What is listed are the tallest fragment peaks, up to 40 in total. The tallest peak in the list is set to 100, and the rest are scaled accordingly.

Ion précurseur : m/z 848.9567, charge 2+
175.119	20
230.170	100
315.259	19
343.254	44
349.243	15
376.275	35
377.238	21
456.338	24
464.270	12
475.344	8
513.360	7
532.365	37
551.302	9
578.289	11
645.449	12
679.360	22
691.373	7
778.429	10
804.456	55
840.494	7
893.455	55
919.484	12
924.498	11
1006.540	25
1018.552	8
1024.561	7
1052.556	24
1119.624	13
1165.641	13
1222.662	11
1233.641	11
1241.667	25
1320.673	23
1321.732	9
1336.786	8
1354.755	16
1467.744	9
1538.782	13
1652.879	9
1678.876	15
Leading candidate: [TMT6plex]-FSSQVDLISTNTR
Probability correct: 0.99
Mods: a TMT 6/10/11-plex tag on the N-terminus
Bond coverage: 9 of 12
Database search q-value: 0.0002
Observed mass: 1695.899 Da
Residues the ladder does not order: S9-T12
Peaks accounted for:
m/z 175.119: y1
m/z 578.289: y5
m/z 691.373: y6
m/z 804.456: y7
m/z 919.484: y8
m/z 1018.552: y9
m/z 1233.641: y11
m/z 1320.673: y12
m/z 377.238: b1
m/z 464.270: b2
m/z 551.302: b3
m/z 679.360: b4
m/z 778.429: b5
m/z 893.455: b6
m/z 1006.540: b7
m/z 1119.624: b8
m/z 349.243: a1
m/z 230.170: whole tag

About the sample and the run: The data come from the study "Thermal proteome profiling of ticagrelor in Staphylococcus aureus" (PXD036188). The sample originates from Staphylococcus aureus. Conditions of this sample: tmt mix: ticagrelor doses and temperatures (2D thermal proteome profiling). Digestion was done with trypsin. What were the spectra measured on? Q Exactive.